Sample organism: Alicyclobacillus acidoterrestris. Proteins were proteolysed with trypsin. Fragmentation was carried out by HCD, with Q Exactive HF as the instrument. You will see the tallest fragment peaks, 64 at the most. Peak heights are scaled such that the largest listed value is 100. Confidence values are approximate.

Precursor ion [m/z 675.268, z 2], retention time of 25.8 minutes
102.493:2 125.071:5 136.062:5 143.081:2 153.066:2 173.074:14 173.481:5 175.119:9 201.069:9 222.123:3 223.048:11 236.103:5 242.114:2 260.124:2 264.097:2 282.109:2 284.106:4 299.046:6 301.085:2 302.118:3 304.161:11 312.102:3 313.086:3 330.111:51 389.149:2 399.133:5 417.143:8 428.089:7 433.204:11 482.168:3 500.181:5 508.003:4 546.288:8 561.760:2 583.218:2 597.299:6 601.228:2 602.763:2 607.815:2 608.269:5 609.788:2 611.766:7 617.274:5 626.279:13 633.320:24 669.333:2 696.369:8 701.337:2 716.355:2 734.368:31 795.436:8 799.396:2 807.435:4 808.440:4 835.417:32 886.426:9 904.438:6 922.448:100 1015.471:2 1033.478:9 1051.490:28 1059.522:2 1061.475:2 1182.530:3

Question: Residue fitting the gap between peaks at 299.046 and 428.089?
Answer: A gap of 129.043 fits glutamate (E), residue mass 129.043.

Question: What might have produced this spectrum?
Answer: S(ph)MESTTSIEER
Conf.: 0.99
Alternatives: none

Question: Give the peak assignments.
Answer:
- 175.119: y1
- 201.069: b2-H3PO4
- 299.046: b2
- 304.161: y2
- 330.111: b3-H3PO4
- 417.143: b4-H3PO4
- 428.089: b3
- 433.204: y3
- 546.288: y4
- 626.279: prec-H3PO4++
- 633.320: y5
- 716.355: y6-H2O
- 734.368: y6
- 835.417: y7
- 904.438: y8-H2O
- 922.448: y8
- 1033.478: y9-H2O
- 1051.490: y9
- 1182.530: y10

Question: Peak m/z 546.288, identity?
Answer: The peak at m/z 546.288 is assigned to y4, which represents the last 4 residues (IEER), charge 1+.

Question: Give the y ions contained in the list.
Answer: y1, y2, y3, y4, y5, y6, y7, y8, y9 and y10.